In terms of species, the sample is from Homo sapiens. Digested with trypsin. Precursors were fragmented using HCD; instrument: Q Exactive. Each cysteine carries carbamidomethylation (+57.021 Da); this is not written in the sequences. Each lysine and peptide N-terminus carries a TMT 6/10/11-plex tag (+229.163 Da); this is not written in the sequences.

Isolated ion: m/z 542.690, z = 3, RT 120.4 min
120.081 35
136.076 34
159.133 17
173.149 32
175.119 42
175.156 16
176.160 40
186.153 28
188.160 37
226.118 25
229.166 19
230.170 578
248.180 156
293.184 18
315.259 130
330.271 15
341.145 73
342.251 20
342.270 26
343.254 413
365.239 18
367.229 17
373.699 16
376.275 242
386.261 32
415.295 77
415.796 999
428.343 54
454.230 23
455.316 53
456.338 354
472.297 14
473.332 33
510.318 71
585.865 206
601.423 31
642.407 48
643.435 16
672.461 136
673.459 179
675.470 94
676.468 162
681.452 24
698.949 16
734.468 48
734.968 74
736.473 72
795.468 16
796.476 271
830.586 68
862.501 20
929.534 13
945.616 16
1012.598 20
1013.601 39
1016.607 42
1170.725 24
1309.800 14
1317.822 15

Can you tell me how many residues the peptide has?
Residue count: 8.

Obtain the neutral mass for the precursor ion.
The value is 1625.048 Da, the product of (m/z − 1.00728) and 3.

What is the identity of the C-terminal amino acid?
That is lysine (K).

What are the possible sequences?
1. LLPQDPKK, probability 99%

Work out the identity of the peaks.
| m/z | ion |
|---|---|
| 226.118 | internal PQ |
| 230.170 | whole tag |
| 315.259 | a1 |
| 341.145 | internal PQD |
| 343.254 | b1 |
| 376.275 | y1 |
| 415.796 | y3++ |
| 428.343 | a2 |
| 454.230 | internal LPQD |
| 455.316 | internal PK |
| 456.338 | b2 |
| 585.865 | y6++ |
| 642.407 | y7++ |
| 681.452 | b4 |
| 796.476 | b5 |
| 830.586 | y3 |
| 945.616 | y4 |
| 1170.725 | y6 |

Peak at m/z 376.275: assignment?
That peak, m/z 376.275, is y1: the last residue (K), charge 1+.

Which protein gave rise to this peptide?
Maleylacetoacetate isomerase (GSTZ1, O43708), residues 88 to 95.

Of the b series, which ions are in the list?
b1, b2, b4 and b5.